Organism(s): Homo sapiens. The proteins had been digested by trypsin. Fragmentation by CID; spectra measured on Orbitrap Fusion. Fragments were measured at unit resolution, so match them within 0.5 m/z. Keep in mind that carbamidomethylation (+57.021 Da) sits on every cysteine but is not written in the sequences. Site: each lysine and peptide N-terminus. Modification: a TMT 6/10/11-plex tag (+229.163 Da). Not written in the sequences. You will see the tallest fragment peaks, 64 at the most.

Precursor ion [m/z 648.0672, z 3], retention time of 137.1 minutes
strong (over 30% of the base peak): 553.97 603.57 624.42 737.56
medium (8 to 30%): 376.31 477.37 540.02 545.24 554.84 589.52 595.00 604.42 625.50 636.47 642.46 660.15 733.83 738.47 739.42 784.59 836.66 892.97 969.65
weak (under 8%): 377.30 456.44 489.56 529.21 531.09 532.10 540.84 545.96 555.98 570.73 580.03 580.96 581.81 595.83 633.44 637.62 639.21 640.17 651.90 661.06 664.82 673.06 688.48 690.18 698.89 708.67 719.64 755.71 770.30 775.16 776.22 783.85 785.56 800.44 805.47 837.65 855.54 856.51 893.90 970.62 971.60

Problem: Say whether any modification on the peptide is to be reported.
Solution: No, nothing to report.

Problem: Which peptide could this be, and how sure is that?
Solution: ILQSIANHVLFTK (99%)

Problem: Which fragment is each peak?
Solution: 376.31 y1 | 377.30 y1 isotope | 456.44 b2 | 477.37 y2 | 553.97 b8++ | 580.03 y8++ | 603.57 b9++ | 624.42 y3 | 625.50 y3 isotope | 636.47 y9++ | 642.46 prec-H2O+++ | 660.15 b10++ | 733.83 b11++ | 737.56 y4 | 738.47 y4 isotope | 784.59 b5 | 785.56 b5 isotope | 836.66 y5 | 837.65 y5 isotope | 855.54 b6 | 856.51 b6 isotope | 969.65 b7 | 970.62 b7 isotope

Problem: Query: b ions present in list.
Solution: b2, b5, b6, b7, b8, b9, b10 and b11.

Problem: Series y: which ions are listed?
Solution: y1, y2, y3, y4, y5, y8 and y9.

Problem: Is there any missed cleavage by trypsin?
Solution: No, none.

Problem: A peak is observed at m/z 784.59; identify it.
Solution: Identity of m/z 784.59: b5 - the first 5 residues (ILQSI), charge 1+.